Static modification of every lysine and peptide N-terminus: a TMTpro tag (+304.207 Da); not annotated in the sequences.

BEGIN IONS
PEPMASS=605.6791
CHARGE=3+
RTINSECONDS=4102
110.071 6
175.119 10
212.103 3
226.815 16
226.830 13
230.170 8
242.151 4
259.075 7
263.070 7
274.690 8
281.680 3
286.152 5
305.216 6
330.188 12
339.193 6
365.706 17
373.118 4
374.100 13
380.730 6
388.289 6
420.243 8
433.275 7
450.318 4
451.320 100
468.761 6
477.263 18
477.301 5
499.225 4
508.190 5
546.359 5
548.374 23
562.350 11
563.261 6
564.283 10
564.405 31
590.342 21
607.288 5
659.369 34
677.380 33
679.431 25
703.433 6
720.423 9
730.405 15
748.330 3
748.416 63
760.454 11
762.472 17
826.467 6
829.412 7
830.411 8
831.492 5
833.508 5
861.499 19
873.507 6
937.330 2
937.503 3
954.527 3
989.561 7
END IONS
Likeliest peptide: DGISALQM[Oxidation]DIK 0.99
PTMs: oxidation on M8
Molecular formula: C66[13C]14H137N15[15N]4O25S
Precursor error: +2.7 ppm
Intensity explained: 63%
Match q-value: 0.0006
Order not shown by the fragments: none
Matched peaks: 451.32 = y1 | 564.41 = y2 | 679.43 = y3 | 826.47 = y4 | 954.53 = y5 | 420.24 = b1 | 477.26 = b2 | 590.34 = b3 | 677.38 = b4 | 748.42 = b5 | 861.50 = b6 | 989.56 = b7 | 762.47 = y4-64 | 937.50 = y5-17 | 468.76 = y5-18(2+) | 659.37 = b4-18 | 730.41 = b5-18 | 562.35 = a3 | 720.42 = a5 | 833.51 = a6 | 242.15 = int(LQ) | 263.07 = int(M[Oxidation]D) | 305.22 = tag ion

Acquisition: Proteolytic enzyme: trypsin. Measurements were performed with Orbitrap Fusion Lumos as the instrument.